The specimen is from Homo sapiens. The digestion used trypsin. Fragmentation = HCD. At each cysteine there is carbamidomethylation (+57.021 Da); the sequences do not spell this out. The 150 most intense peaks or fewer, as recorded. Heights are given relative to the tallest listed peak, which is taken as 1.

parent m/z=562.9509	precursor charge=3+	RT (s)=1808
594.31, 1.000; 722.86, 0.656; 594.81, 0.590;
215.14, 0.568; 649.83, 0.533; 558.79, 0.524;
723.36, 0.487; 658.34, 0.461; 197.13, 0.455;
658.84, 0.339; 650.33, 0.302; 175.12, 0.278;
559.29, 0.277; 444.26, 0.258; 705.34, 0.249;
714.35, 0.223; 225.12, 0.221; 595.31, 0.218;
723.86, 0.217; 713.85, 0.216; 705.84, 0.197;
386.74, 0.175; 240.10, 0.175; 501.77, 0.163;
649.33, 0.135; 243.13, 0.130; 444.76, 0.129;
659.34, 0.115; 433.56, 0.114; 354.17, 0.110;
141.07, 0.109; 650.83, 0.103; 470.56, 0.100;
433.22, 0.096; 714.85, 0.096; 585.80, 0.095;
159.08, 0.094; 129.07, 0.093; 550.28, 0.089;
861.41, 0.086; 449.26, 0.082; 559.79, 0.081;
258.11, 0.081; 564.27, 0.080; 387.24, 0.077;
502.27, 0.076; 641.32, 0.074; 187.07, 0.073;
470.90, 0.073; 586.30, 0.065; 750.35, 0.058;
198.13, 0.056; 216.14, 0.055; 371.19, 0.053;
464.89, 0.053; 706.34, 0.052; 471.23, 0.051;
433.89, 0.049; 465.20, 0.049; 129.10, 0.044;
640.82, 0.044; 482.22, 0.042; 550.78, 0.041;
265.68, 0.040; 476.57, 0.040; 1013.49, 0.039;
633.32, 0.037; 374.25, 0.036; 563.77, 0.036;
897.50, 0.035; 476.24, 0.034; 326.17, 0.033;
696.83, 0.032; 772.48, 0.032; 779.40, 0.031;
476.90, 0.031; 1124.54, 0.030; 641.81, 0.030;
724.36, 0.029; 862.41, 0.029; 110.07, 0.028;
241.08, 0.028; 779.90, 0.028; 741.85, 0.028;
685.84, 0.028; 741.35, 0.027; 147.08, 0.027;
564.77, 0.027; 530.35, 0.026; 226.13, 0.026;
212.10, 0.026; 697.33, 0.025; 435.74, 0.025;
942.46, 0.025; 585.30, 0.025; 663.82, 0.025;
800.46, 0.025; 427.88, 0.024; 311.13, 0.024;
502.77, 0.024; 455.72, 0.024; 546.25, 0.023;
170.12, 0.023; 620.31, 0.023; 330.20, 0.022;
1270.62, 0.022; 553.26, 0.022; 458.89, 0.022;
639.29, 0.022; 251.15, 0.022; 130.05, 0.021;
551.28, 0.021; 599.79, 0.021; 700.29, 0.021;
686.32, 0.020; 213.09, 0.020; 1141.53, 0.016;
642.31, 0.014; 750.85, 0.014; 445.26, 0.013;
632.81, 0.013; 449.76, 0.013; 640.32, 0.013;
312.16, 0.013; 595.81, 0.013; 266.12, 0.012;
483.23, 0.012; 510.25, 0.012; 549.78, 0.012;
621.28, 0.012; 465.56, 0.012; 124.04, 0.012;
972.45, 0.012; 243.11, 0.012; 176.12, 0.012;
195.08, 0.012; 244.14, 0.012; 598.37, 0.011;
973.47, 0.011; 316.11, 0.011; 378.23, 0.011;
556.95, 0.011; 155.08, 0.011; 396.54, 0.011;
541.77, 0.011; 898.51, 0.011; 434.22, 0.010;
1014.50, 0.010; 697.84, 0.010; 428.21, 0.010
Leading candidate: ELEQANDDLERAKR
Confidence in the match: very strong
Modified residues: none; Theoretical neutral mass: 1685.8333 Da; Explained intensity: 72%; Backbone bonds with an ion: 12 of 13; Observed mass: 1685.831 Da; Stretches of unproven order: A12-K13
Marked peaks: 175.12 = y1, 374.25 = y3, 530.35 = y4, 265.68 = y4^2, 330.20 = y5^2, 772.48 = y6, 386.74 = y6^2, 444.26 = y7^2, 501.77 = y8^2, 558.79 = y9^2, 594.31 = y10^2, 658.34 = y11^2, 722.86 = y12^2, 779.40 = y13^2, 243.13 = b2, 378.23 = y6-NH3^2, 435.74 = y7-NH3^2, 549.78 = y9-H2O^2, 550.28 = y9-NH3^2, 585.30 = y10-H2O^2, 585.80 = y10-NH3^2, 649.33 = y11-H2O^2, 649.83 = y11-NH3^2, 713.85 = y12-H2O^2, 225.12 = b2-H2O, 354.17 = b3-H2O, 482.22 = b4-H2O, 553.26 = b5-H2O, 215.14 = a2, 556.95 = prec-H2O^3, 240.10 = int EQ-H2O, 258.11 = int EQ, 371.19 = int LEQ, 176.12 = y1 13C, 216.14 = a2 13C, 226.13 = b2-H2O 13C, 244.14 = b2 13C, 387.24 = y6^2 13C, 444.76 = y7^2 13C, 445.26 = y7^2 13C2, 483.23 = b4-H2O 13C, 502.27 = y8^2 13C, 502.77 = y8^2 13C2, 550.78 = y9-NH3^2 13C, 551.28 = y9-NH3^2 13C2, 559.29 = y9^2 13C, 559.79 = y9^2 13C2, 586.30 = y10-NH3^2 13C, 594.81 = y10^2 13C, 595.31 = y10^2 13C2, 595.81 = y10^2 13C3, 650.33 = y11-NH3^2 13C, 650.83 = y11-NH3^2 13C2, 658.84 = y11^2 13C, 659.34 = y11^2 13C2, 714.35 = y12-H2O^2 13C, 714.85 = y12-H2O^2 13C2, 723.36 = y12^2 13C, 723.86 = y12^2 13C2, 724.36 = y12^2 13C3, 779.90 = y13^2 13C